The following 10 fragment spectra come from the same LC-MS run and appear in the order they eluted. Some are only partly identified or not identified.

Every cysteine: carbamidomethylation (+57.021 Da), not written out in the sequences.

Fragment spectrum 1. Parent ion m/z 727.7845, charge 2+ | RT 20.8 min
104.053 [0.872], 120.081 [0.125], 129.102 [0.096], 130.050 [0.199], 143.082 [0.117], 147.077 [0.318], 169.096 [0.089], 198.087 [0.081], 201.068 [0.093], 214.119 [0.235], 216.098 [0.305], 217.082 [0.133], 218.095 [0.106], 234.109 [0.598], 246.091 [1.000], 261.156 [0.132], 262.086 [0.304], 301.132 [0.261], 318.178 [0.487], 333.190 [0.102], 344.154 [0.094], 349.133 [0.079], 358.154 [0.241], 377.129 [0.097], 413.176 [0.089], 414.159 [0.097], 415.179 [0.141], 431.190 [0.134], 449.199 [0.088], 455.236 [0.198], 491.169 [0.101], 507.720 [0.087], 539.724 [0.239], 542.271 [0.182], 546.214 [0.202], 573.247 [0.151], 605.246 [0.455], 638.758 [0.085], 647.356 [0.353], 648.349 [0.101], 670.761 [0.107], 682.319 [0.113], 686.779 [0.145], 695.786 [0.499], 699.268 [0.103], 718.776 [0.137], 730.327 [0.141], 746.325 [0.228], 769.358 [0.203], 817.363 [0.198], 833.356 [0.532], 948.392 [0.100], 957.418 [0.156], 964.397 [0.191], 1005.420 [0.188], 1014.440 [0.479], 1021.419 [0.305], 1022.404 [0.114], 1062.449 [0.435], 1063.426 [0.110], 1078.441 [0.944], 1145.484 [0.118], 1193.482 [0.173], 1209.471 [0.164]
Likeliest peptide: not identified
Neutral mass: 1453.554 Da

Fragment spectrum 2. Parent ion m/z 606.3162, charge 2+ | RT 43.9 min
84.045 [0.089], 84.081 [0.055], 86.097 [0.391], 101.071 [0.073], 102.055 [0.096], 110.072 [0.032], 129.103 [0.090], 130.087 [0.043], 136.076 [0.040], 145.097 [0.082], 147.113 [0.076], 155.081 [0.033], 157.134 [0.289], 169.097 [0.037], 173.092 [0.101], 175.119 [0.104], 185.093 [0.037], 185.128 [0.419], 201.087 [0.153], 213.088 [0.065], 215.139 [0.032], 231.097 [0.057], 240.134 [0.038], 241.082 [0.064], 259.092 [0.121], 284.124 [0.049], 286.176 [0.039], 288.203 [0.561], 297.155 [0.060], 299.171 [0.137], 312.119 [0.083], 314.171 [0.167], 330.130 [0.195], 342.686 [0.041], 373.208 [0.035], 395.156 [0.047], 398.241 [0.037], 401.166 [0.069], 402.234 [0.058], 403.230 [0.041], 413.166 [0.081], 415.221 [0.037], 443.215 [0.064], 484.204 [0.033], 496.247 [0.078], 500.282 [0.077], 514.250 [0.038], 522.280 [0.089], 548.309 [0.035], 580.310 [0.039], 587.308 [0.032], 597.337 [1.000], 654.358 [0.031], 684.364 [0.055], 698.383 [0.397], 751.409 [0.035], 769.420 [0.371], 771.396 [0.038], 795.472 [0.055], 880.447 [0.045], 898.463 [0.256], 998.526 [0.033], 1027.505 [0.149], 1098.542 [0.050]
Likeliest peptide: ALEELQFFSK
Probability correct: 0.45
Other candidates: none found
Neutral mass: 1210.618 Da
Identified fragments: 84.045: E-H2O immonium, 84.081: K-NH3 immonium, 86.097: L/I immonium, 101.071: Q immonium, 102.055: E immonium, 129.103: y1-H2O, 130.087: y1-NH3, 147.113: y1, 157.134: a2, 185.128: b2, 286.176: a3, 314.171: b3, 415.221: a4, 443.215: b4, 514.250: y8^2, 684.364: b6, 751.409: y6-H2O, 769.420: y6, 880.447: y7-H2O, 898.463: y7, 1027.505: y8

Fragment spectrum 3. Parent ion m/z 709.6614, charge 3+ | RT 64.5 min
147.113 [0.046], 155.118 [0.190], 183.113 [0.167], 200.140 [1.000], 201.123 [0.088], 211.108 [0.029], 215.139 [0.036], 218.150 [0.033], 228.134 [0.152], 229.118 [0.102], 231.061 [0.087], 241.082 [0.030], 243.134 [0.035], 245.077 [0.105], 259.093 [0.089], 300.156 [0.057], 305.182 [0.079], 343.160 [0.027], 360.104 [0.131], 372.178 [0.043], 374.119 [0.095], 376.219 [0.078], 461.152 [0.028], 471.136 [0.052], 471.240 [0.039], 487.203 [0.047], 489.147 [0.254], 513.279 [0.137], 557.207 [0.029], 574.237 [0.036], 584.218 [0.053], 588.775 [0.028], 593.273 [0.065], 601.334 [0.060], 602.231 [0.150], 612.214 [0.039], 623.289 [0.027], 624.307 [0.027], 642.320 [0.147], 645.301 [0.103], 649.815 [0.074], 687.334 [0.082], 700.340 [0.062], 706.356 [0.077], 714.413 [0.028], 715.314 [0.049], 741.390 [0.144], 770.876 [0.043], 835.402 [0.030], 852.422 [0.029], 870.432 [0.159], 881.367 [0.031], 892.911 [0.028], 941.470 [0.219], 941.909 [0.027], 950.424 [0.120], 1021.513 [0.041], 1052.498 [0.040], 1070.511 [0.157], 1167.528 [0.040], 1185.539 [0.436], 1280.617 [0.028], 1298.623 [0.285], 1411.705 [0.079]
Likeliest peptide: none found
Neutral mass: 2125.962 Da

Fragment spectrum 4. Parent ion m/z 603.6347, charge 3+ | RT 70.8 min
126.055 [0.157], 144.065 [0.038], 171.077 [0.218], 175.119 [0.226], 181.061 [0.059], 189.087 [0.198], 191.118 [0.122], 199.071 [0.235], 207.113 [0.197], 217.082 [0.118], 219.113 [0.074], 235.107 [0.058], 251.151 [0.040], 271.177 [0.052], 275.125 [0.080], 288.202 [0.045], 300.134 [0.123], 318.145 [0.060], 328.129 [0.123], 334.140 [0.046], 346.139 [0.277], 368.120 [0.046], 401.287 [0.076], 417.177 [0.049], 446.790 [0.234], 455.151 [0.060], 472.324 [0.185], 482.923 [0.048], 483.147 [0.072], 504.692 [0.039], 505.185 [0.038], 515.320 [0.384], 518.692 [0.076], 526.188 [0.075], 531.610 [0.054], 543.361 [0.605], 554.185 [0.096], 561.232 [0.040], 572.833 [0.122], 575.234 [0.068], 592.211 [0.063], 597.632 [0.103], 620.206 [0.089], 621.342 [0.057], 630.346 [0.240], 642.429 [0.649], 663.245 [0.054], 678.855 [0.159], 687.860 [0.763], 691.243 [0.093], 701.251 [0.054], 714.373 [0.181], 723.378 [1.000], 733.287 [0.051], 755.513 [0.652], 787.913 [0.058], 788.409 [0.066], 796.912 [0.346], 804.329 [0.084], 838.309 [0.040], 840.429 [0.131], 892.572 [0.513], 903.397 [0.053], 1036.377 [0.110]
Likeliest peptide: unknown
Neutral mass: 1807.882 Da

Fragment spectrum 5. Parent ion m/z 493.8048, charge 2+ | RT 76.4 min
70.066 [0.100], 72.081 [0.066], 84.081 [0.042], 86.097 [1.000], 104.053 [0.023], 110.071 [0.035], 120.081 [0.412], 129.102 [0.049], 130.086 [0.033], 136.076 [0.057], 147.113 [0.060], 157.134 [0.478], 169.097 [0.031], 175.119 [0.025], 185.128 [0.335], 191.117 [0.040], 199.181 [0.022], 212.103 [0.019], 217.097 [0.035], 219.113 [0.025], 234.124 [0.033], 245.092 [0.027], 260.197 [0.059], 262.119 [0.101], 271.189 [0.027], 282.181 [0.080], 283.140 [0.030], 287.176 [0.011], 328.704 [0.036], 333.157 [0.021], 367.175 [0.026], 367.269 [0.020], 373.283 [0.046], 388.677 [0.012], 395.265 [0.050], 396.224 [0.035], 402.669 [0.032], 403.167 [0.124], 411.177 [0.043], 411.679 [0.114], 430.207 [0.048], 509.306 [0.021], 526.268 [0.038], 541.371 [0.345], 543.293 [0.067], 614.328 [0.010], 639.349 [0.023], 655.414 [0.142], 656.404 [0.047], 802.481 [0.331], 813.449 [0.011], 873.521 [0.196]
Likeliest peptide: LAFLPLANK
Probability correct: 0.55
Other candidates: none found
Neutral mass: 985.595 Da
Identified fragments: 70.066: P immonium, 84.081: K-NH3 immonium, 86.097: L/I immonium, 120.081: F immonium, 129.102: y1-H2O, 130.086: y1-NH3, 147.113: y1, 157.134: a2, 185.128: b2, 191.117: int. AF-CO, 219.113: int. AF, 282.181: int. PLA, 395.265: int. LPLA, 396.224: int. PLAN, 655.414: b6, 802.481: y7, 873.521: y8

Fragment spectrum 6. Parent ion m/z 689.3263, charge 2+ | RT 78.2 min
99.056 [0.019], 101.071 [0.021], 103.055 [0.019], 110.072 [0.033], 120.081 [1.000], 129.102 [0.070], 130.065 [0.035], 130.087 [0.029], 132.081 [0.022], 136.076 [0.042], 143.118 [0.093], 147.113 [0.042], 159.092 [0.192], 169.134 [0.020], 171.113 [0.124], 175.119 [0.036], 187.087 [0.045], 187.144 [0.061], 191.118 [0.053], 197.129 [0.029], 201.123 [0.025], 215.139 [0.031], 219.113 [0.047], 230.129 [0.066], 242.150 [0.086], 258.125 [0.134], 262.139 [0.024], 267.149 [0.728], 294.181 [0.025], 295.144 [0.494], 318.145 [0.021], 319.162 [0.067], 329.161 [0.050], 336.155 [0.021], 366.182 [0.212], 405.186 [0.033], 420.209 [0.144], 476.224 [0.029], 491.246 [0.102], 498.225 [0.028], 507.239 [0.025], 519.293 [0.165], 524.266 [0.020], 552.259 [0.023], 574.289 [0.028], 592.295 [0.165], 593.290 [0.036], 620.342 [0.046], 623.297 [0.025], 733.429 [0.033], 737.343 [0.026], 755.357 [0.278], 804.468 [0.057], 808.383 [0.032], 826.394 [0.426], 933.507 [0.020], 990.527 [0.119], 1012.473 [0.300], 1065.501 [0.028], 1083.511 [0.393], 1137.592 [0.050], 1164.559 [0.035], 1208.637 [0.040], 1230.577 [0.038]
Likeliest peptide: FFSWAYEKGDK
Probability correct: 0.50
Other candidates: none found
Neutral mass: 1376.638 Da
Identified fragments: 120.081: F immonium, 129.102: y1-H2O, 130.087: y1-NH3, 136.076: Y immonium, 147.113: y1, 159.092: W immonium, 230.129: int. WA-CO, 258.125: int. WA, 262.139: y2, 267.149: a2, 295.144: b2, 319.162: y3, 1065.501: y9-H2O, 1083.511: y9, 1230.577: y10
Likely co-fragmented peptide: AVAFGEALTPQFK, charge 2, m/z 689.87; its peaks: 171.113: b2, 242.150: b3, 294.181: y2, 519.293: y4, 620.342: y5, 733.429: y6, 933.507: y8, 990.527: y9, 1137.592: y10, 1208.637: y11

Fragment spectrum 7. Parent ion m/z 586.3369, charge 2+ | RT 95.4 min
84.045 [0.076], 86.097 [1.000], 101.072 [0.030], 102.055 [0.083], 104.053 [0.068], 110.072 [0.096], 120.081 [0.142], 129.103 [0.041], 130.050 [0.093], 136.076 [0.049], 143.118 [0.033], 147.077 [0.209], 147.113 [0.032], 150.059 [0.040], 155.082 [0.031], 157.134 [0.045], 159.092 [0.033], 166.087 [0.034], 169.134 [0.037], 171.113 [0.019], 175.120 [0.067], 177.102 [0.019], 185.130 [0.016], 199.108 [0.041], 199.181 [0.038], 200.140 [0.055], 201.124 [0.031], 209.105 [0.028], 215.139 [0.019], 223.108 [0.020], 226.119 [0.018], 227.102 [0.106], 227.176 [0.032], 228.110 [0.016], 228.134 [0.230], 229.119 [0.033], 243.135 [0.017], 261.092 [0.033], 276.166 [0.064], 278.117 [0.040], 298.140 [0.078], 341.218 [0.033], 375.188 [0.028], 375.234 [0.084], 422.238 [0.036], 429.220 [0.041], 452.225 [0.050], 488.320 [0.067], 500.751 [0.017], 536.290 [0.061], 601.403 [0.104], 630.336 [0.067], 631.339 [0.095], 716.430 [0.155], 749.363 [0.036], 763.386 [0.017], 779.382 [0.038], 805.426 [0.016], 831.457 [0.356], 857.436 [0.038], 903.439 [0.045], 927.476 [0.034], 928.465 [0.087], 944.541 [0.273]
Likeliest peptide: no peptide assigned
Neutral mass: 1170.659 Da

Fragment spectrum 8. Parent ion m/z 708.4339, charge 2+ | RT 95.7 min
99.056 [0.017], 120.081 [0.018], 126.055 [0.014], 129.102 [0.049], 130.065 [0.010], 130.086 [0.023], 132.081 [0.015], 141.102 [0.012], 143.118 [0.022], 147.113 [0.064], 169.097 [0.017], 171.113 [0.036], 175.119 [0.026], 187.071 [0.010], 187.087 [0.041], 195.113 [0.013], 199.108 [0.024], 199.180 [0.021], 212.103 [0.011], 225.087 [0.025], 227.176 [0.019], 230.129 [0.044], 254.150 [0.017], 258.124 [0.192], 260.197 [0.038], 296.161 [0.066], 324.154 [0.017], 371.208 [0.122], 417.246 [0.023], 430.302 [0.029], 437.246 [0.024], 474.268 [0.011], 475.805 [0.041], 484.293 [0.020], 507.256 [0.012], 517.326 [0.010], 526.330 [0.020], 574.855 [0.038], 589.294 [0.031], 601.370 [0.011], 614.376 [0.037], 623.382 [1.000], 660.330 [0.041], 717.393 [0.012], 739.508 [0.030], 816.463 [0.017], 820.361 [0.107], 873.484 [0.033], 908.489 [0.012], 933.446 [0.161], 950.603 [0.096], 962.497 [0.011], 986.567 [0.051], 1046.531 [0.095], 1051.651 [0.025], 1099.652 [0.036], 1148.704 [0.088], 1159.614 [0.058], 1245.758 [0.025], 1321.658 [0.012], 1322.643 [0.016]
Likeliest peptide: unknown
Neutral mass: 1414.853 Da

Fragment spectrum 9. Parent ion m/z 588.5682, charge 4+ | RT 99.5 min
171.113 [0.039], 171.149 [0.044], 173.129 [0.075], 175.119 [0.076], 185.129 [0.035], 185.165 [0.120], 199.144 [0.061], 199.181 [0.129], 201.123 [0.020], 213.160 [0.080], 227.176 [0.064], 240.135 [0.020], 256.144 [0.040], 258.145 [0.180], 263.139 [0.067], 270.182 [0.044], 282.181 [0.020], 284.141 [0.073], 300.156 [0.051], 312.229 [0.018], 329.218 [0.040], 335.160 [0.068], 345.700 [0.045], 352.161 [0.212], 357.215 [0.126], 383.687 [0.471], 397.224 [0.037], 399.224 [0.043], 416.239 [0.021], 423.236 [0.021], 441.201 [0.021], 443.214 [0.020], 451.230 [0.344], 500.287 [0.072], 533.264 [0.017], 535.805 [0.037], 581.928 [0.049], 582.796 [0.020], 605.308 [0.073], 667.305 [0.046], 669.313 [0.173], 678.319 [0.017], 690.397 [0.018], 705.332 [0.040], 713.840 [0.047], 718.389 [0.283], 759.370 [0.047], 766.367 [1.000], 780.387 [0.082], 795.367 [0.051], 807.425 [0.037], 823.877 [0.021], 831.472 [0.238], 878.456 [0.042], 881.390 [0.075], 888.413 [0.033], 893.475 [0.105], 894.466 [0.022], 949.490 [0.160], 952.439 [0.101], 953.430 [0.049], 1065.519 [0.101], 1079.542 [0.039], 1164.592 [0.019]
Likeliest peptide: DVHIPGILVSAVVVADPPEMHR
Probability correct: 0.80
Other candidates: DVHIPGIVLSAVVVADPPEMHR (0.05)
Two adjacent residues could be the other way round.
Neutral mass: 2350.244 Da
Identified fragments under the best match: 175.119: y1, 240.135: int. VSA-H2O, 258.145: int. VSA, 270.182: int. AVV, 335.160: y5^2, 352.161: b3, 357.215: int. VSAV, 383.687: y6^2, 441.201: y7^2, 443.214: y3, 669.313: y5, 766.367: y6, 881.390: y7, 952.439: y8

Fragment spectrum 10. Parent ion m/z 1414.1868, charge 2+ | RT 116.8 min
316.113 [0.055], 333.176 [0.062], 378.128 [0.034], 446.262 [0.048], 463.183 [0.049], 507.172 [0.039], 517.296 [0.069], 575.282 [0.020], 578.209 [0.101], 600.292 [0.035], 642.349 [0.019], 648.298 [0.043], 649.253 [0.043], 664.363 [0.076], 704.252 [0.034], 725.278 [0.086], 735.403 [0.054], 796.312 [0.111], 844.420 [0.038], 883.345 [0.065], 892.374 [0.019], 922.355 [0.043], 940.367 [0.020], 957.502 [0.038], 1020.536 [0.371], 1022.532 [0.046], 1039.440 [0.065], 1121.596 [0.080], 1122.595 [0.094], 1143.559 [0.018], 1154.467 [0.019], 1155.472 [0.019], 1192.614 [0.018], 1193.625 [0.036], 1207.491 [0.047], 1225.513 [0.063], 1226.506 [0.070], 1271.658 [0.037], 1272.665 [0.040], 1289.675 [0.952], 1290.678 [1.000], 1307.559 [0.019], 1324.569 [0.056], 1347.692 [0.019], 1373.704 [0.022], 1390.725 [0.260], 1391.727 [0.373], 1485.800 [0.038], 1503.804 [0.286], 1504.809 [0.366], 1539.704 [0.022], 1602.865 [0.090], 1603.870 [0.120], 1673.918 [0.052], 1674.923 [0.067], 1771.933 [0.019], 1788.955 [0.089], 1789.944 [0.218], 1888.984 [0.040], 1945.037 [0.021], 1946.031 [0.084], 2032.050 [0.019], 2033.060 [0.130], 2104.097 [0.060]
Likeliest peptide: none found
Neutral mass: 2826.359 Da

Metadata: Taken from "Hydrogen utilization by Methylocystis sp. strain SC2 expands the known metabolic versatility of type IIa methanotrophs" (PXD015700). Sample organism: Methylocystis hydrogenophila. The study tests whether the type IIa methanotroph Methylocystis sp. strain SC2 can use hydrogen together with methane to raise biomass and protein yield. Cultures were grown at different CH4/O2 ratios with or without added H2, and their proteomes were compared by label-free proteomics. Sample conditions: strain: SC2; material: cells. Digestion was done with trypsin. The measurements were made on Q Exactive.